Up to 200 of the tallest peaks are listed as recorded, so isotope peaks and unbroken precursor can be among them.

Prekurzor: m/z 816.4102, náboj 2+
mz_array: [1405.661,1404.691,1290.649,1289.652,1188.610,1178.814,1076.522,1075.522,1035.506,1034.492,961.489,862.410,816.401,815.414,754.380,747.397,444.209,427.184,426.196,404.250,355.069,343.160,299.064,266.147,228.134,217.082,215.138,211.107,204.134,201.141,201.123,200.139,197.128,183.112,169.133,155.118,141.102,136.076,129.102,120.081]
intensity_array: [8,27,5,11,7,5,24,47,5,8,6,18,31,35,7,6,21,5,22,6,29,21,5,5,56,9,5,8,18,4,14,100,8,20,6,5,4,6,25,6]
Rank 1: NLDTINVDDLDSLKG, probability 0.99
Calculated monoisotopic mass: 1630.8050 Da | Precursor mass error: +0.5 ppm | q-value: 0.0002 | Residues the ladder does not order: N1-L2, D9-D11, S12-L13, K14-G15
Peak annotations: 204.134 is y2; 404.250 is y4; 747.397 is y7; 862.410 is y8; 961.489 is y9; 1075.522 is y10; 1188.610 is y11; 1289.652 is y12; 1404.691 is y13; 228.134 is b2; 343.160 is b3; 444.209 is b4; 211.107 is b2-NH3; 426.196 is b4-H2O; 427.184 is b4-NH3; 200.139 is a2; 183.112 is int SL-H2O; 197.128 is int TI-H2O; 201.123 is int SL; 215.138 is int TI; 217.082 is int DT; 201.141 is a2 M+1; 1076.522 is y10 M+1; 1290.649 is y12 M+1

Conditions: Proteins were subjected to digestion with trypsin. Precursors were fragmented using HCD; instrument: Q Exactive HF.